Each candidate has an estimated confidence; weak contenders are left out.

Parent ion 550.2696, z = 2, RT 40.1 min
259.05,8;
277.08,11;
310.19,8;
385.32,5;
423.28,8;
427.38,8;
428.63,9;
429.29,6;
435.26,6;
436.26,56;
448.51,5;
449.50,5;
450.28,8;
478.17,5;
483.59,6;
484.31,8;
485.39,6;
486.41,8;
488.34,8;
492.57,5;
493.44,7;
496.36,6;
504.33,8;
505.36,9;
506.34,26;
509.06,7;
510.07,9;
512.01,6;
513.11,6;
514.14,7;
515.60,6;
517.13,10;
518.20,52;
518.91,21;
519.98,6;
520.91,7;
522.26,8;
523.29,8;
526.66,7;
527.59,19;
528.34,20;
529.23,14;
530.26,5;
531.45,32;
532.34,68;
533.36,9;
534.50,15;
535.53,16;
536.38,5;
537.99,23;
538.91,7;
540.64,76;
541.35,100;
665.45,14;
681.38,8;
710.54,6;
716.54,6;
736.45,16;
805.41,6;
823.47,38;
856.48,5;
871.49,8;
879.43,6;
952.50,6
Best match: M[+15.9949]ESAIELYK 0.99
Modified residues: oxidation on M1 | Elemental formula: C48H78N10O17S | Calculated monoisotopic mass: 1098.5267 Da | Error: -1.9 ppm | Matched intensity: 24% | From protein: Multiprotein-complex assembly TPR repeat-containing protein (CD630_21230, Q185R2) | Measured neutral mass: 1098.525 Da
Labelled peaks:
310.19: y2 +YK
423.28: y3 +L
665.45: y5 +IE
736.45: y6 +A
823.47: y7 +S
952.50: y8 +E
277.08: b2 +M[+15.9949]E
435.26: b4 +SA
805.41: y7-H2O
259.05: b2-H2O
541.35: p-H2O^2

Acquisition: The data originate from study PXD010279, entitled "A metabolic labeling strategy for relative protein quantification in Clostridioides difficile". The sample material stems from Clostridioides difficile 630. The sample: strain: 630Δerm; material: cells; extract: cytosolic protein fraction; medium: brain heart infusion (BHI) complex medium; time: early stationary phase; internal standard: 15N-labelled cells grown on 15N-CDCM. Proteolysis was carried out with trypsin. MS2 spectra: CID, acquired on LTQ Orbitrap Velos. Expect fragment mass errors of up to 0.5 m/z.